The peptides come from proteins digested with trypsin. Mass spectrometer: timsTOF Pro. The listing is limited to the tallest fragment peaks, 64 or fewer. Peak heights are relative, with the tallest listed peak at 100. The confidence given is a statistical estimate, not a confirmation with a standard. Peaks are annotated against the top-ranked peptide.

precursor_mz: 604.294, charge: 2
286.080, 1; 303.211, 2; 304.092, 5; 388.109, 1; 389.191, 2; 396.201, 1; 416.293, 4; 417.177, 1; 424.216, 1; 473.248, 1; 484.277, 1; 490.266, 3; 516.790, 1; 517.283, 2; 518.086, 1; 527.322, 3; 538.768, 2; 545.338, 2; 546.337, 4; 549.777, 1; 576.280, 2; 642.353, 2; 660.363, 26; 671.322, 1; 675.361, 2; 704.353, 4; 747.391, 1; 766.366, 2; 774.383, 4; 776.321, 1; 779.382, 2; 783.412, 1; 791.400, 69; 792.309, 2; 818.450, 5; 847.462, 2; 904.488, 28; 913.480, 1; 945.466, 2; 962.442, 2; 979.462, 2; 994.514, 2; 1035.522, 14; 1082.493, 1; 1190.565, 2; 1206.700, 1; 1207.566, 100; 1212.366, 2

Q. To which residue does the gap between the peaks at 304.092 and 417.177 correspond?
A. A gap of 113.085 fits leucine or isoleucine (L/I), residue mass 113.084.

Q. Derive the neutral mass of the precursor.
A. First m/z − 1.00728, then × 2: 1206.573 Da.

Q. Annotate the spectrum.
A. 303.211 [y2 +KR], 416.293 [y3 +L], 545.338 [y4 +E], 660.363 [y5 +D], 791.400 [y6 +M], 396.201 [y6++], 904.488 [y7 +L], 1035.522 [y8 +M], 304.092 [b3 +GDM], 417.177 [b4 +L], 527.322 [y4-H2O], 642.353 [y5-H2O], 774.383 [y6-NH3], 286.080 [b3-H2O], 1207.566 [precursor]

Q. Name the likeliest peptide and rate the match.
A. GDMLMDELKR (99%)

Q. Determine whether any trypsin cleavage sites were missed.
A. 1, located after K9.